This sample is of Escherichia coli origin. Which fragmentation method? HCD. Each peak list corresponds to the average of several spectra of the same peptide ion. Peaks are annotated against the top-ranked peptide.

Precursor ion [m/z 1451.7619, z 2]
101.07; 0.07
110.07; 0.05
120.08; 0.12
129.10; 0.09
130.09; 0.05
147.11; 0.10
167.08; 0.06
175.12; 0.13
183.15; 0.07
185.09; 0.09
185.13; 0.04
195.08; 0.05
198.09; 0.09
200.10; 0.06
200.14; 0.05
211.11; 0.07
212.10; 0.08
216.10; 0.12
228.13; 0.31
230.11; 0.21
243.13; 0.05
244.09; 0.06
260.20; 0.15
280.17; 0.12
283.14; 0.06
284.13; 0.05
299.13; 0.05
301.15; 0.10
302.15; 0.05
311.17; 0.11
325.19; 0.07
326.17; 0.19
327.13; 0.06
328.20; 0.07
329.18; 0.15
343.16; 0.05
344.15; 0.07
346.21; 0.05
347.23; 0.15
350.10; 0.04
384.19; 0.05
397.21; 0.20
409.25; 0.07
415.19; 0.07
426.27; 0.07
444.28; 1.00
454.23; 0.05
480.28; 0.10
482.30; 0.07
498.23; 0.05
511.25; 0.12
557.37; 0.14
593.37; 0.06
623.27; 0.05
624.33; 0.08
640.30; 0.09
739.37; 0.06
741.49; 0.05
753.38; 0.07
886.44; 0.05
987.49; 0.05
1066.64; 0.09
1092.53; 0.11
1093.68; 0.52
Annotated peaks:
* 147.11 = y1
* 260.20 = y2
* 347.23 = y3
* 444.28 = y4
* 557.37 = y5
* 741.49 = y7
* 1066.64 = y10
* 243.13 = b2
* 129.10 = y1-H2O
* 130.09 = y1-NH3
* 426.27 = y4-H2O
* 311.17 = INT-H2O internal
* 325.19 = NPL internal
* 326.17 = PLD internal
* 329.18 = INT internal
* 343.16 = VEN internal
* 344.15 = NTQ internal
* 397.21 = PLDA internal
* 454.23 = ENPL internal
* 101.07 = imm Q
* 120.08 = imm F
Sequence: ELCKRINTQC(cam)TFVENPLDALIPSLK (strong, 90%)
Matched intensity: 44%
Backbone bonds with an ion: 8 of 24
From protein: Histidine-binding periplasmic protein (hisJ, P0AEU0)
Residues: 58-82